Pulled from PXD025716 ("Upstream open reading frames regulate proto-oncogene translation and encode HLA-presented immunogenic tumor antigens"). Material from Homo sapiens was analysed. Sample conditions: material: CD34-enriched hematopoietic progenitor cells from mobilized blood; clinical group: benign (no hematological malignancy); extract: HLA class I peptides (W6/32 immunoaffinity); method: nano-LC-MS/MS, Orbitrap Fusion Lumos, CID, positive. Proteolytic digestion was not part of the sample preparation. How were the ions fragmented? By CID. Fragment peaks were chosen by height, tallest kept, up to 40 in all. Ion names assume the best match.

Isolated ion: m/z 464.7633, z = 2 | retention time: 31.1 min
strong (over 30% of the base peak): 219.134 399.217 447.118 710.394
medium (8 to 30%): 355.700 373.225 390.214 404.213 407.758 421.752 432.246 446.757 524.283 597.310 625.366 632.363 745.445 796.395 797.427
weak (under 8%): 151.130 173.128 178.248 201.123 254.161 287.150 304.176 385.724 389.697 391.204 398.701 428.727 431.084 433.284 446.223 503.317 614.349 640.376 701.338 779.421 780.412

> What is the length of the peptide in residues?
Its length is 9 residues.

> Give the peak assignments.
- y2-H2O+, 201.123
- y2+, 219.134
- b2+, 254.161
- b7++, 355.700
- b8-H2O++, 390.214
- b8++, 399.217
- b6+, 597.310
- b7+, 710.394
- b8-H2O+, 779.421
- b8+, 797.427

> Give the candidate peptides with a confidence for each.
RPASANISL
Match probability: 95%
Also possible: RQNPTISL, 5%
The fragments do not clearly separate these candidates.

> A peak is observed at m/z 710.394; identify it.
The ion at m/z 710.394 is b7+, corresponding to the first 7 residues (RPASANI), charge 1+.

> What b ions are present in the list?
b2, b6, b7 and b8.

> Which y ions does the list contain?
y2.

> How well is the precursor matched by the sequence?
Calculated m/z 464.7642 implies an error of -1.9 ppm.